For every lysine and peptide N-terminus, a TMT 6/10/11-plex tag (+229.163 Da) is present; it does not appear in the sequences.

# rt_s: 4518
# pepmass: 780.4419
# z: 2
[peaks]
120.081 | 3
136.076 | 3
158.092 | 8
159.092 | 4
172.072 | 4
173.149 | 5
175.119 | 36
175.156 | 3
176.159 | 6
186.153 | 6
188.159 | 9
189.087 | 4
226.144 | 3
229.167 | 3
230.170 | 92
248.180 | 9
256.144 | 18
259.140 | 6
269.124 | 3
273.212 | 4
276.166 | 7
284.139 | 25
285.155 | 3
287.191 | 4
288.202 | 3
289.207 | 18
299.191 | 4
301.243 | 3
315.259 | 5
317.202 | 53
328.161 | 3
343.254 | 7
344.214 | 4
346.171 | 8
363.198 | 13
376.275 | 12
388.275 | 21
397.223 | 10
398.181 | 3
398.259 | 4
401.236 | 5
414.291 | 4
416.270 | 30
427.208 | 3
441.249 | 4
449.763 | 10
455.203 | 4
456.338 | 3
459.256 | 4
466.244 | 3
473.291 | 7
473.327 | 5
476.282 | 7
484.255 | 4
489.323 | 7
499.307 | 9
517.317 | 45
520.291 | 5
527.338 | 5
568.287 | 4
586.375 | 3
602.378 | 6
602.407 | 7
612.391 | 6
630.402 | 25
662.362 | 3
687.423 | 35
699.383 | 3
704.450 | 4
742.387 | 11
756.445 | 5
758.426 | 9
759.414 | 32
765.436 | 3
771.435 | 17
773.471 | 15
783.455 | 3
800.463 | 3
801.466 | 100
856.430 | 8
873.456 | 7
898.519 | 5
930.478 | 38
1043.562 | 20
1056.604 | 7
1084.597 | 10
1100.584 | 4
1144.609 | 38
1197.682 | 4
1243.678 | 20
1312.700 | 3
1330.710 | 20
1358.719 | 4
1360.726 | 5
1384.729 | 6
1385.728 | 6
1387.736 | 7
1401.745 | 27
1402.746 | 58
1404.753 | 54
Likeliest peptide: SVTIGNPWISTR
ID confidence: 99%
PTMs: only the fixed ones
Formula: C67[13C]4H115N18[15N]O20
Precursor error: +1.4 ppm
Bonds covered: 11 of 11
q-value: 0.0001
Observed mass: 1558.869 Da
Order not fixed by the main ion series: none
Annotated peaks: 175.119: y1+, 276.166: y2+, 363.198: y3+, 476.282: y4+, 662.362: y5+, 759.414: y6+, 873.456: y7+, 930.478: y8+, 1043.562: y9+, 1144.609: y10+, 1243.678: y11+, 317.202: b1+, 416.270: b2+, 517.317: b3+, 630.402: b4+, 687.423: b5+, 801.466: b6+, 898.519: b7+, 1084.597: b8+, 1197.682: b9+, 158.092: y1-NH3+, 259.140: y2-NH3+, 346.171: y3-NH3+, 459.256: y4-NH3+, 742.387: y6-NH3+, 856.430: y7-NH3+, 398.259: b2-H2O+, 499.307: b3-H2O+, 612.391: b4-H2O+, 783.455: b6-H2O+, 289.207: a1+, 388.275: a2+, 489.323: a3+, 602.407: a4+, 773.471: a6+, 1056.604: a8+, 771.435: prec-H2O++, 172.072: int. GN, 189.087: int. ST, 256.144: int. PW-CO, 269.124: int. GNP, 284.139: int. PW, 285.155: int. IGN, 397.223: int. PWI, 398.181: int. NPW, 455.203: int. GNPW, 484.255: int. PWIS, 159.092: W immonium, 230.170: whole tag

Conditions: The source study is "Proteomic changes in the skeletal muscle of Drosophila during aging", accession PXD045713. Derived from Drosophila melanogaster. Conditions of this sample: run type: fraction series; strain: w1118; material: thorax (skeletal muscle), male; mixed conditions: age 1 week and 8 weeks; fraction: 6. The proteins had been digested by trypsin. Spectra were recorded on Orbitrap Fusion using HCD fragmentation.